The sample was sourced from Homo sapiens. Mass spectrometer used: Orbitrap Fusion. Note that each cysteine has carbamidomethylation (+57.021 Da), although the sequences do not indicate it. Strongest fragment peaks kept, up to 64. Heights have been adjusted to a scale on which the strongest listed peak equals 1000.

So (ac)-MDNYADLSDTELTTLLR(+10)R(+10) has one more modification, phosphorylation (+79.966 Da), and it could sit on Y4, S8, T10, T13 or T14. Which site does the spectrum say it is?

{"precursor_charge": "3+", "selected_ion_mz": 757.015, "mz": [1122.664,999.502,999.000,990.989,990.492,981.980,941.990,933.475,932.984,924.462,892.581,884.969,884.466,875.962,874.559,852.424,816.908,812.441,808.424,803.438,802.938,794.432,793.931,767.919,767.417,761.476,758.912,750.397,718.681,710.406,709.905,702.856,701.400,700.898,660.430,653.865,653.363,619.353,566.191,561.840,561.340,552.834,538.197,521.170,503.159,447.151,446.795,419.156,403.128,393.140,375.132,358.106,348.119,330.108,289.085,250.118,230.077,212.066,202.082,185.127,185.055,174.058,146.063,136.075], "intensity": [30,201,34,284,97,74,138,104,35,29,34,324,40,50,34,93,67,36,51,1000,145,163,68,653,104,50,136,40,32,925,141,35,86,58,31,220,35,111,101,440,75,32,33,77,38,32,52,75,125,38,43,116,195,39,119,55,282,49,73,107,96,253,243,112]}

Supporting ion data: y9++ at 561.840, y10++ at 619.353 and y9 at 1122.664. Fit: S8, not T10. The modification must be on S8, not on Y4, to fit b4 at 566.191, y13++ at 816.908 and y14++ at 852.424. Compatible with y7++ at 446.795, y9++ at 561.840 and y10++ at 619.353: S8. Not compatible: T13. Localized to S8: (ac)-MDNYADLS(ph)DTELTTLLR(+10)R(+10).

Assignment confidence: very high, 99%
Annotation: y14-H3PO4++ 803.438, y12-H3PO4++ 710.406, y13-H3PO4++ 767.919, y9++ 561.840, y15-H3PO4++ 884.969, internal DN 230.077, b1 174.058, a1 146.063, y11-H3PO4++ 653.865, y17-H3PO4++ 999.502, y16-H3PO4++ 941.990, b3 403.128, b2 289.085, imm(Y) 136.075, y10++ 619.353, y1 185.127, b4 566.191, y14++ 852.424, y16-H2O++ 981.980, internal DN-CO 202.082, y13++ 816.908, y7++ 446.795, a3 375.132, internal DNY 393.140, y11++ 702.856, y7 892.581, a4 538.197, y9-H2O++ 552.834, y9 1122.664